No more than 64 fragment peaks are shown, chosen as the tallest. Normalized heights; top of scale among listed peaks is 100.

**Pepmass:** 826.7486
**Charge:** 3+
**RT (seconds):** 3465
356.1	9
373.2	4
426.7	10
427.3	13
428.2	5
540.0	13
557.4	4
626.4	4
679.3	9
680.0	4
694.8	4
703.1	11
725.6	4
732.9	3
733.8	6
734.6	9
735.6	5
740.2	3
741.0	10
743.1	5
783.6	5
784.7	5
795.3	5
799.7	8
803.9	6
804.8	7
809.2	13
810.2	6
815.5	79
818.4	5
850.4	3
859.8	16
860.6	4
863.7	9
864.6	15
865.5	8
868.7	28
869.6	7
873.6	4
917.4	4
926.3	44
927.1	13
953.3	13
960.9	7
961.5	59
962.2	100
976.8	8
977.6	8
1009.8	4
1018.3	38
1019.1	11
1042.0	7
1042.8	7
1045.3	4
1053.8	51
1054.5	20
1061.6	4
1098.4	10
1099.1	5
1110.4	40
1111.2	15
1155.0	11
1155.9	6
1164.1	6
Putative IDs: {"QMIAIADENQNHHLEPEEILK[+6.0201]": "99%"}
Mods: a heavy SILAC label on K21; Share of listed intensity explained: 40%; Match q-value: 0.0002; Measured neutral mass: 2477.224 Da
Fragment annotation: 961.5 y16++ | 1053.8 y18++ | 926.3 y15++ | 1110.4 y19++ | 1018.3 y17++ | 868.7 y14++ | 427.3 b4-NH3 | 703.1 y18+++ | 1155.0 b20-NH3++ or b20-H2O++ | 679.3 y17+++ | 734.6 y6 | 356.1 b3-NH3 | 803.9 y13++ | 735.6 y6 isotope | 428.2 b4-NH3 isotope | 373.2 b3

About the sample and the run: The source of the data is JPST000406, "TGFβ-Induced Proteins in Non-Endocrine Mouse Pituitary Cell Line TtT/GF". Sampled organism(s): Mus musculus. Conditions of this sample: strain: TtT/GF; material: cultured cells; silac mix: vehicle (light) and TGFβ (heavy); fraction: fraction 4. The digesting enzyme was trypsin. Analysis was carried out on LTQ Orbitrap. MS2 resolution: low (0.5 m/z tolerance).